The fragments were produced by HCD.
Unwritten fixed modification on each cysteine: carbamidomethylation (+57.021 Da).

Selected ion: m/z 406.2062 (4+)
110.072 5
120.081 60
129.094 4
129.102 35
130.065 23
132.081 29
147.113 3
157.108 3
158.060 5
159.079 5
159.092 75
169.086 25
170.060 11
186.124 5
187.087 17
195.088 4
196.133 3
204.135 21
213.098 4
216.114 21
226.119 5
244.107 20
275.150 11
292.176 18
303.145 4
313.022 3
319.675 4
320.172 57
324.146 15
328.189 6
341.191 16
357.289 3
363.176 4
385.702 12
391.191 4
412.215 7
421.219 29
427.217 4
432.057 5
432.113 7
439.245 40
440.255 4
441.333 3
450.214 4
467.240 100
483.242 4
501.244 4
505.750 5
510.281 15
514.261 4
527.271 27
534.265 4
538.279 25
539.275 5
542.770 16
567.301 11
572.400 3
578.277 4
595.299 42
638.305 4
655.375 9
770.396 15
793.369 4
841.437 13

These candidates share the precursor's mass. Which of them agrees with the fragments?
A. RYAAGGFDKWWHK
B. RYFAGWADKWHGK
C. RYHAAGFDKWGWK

B fits best. Ion types: b and y; matched: 2 for A, 17 for B and 2 for C.

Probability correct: 99%
Fragment ions:
ion	m/z
H immonium	110.072
F immonium	120.081
y1-H2O	129.102
y1	147.113
W immonium	159.092
y2-H2O	186.124
int HG	195.088
y2	204.135
int GW-CO	216.114
int GW	244.107
a2	292.176
b2-NH3	303.145
y5-NH3^2	319.675
b2	320.172
int WH	324.146
y5^2	328.189
y3	341.191
y6^2	385.702
b6^2	391.191
y7-H2O^2	412.215
y7^2	421.219
a3	439.245
b3-NH3	450.214
b3	467.240
int WADK	501.244
y8-NH3^2	505.750
a4	510.281
y8^2	514.261
y4	527.271
y9-NH3^2	534.265
b4	538.279
b9-H2O^2	539.275
y9^2	542.770
a5	567.301
b5	595.299
y5	655.375
y6	770.396
y7	841.437